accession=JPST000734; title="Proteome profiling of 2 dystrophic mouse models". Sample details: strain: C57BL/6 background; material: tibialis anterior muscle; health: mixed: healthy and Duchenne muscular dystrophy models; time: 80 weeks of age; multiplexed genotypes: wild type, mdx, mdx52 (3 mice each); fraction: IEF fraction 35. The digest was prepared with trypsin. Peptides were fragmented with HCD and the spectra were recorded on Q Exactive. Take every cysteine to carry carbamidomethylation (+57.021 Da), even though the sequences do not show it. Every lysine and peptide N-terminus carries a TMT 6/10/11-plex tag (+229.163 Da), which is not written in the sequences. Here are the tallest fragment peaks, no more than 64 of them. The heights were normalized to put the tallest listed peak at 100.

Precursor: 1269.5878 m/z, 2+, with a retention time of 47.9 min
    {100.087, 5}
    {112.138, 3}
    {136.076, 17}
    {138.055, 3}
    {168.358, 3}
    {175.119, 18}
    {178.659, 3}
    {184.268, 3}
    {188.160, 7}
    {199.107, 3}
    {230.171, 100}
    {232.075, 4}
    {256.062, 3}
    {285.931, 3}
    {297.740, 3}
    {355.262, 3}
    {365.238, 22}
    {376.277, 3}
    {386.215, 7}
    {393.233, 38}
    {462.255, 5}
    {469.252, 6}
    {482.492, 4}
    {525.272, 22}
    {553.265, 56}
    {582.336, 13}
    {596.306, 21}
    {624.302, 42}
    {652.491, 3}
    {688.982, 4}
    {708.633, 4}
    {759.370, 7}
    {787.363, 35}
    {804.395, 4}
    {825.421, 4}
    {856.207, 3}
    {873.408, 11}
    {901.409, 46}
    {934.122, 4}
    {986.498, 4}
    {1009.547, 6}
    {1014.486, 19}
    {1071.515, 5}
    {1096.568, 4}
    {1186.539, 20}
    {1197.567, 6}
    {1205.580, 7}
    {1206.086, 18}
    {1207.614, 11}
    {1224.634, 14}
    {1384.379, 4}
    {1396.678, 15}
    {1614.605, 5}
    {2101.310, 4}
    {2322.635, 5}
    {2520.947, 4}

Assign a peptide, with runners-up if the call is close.
1. YCAYNIGDQSAINELM[+15.9949]QM[+15.9949]R [0.99]

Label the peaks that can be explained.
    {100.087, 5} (?)
    {112.138, 3} (?)
    {136.076, 17} (Y immonium)
    {138.055, 3} (?)
    {168.358, 3} (?)
    {175.119, 18} (y1)
    {178.659, 3} (?)
    {184.268, 3} (?)
    {188.160, 7} (?)
    {199.107, 3} (?)
    {230.171, 100} (intact tag)
    {232.075, 4} (int. CA)
    {256.062, 3} (?)
    {285.931, 3} (?)
    {297.740, 3} (?)
    {355.262, 3} (?)
    {365.238, 22} (a1)
    {376.277, 3} (?)
    {386.215, 7} (y3-CH4SO)
    {393.233, 38} (b1)
    {462.255, 5} (?)
    {469.252, 6} (?)
    {482.492, 4} (?)
    {525.272, 22} (a2)
    {553.265, 56} (b2)
    {582.336, 13} (?)
    {596.306, 21} (a3)
    {624.302, 42} (b3)
    {652.491, 3} (?)
    {688.982, 4} (?)
    {708.633, 4} (?)
    {759.370, 7} (a4)
    {787.363, 35} (b4)
    {804.395, 4} (?)
    {825.421, 4} (?)
    {856.207, 3} (?)
    {873.408, 11} (a5)
    {901.409, 46} (b5)
    {934.122, 4} (?)
    {986.498, 4} (a6)
    {1009.547, 6} (?)
    {1014.486, 19} (b6)
    {1071.515, 5} (b7)
    {1096.568, 4} (?)
    {1186.539, 20} (b8)
    {1197.567, 6} (?)
    {1205.580, 7} (?)
    {1206.086, 18} (?)
    {1207.614, 11} (?)
    {1224.634, 14} (?)
    {1384.379, 4} (?)
    {1396.678, 15} (?)
    {1614.605, 5} (?)
    {2101.310, 4} (?)
    {2322.635, 5} (?)
    {2520.947, 4} (?)

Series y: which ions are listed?
y1.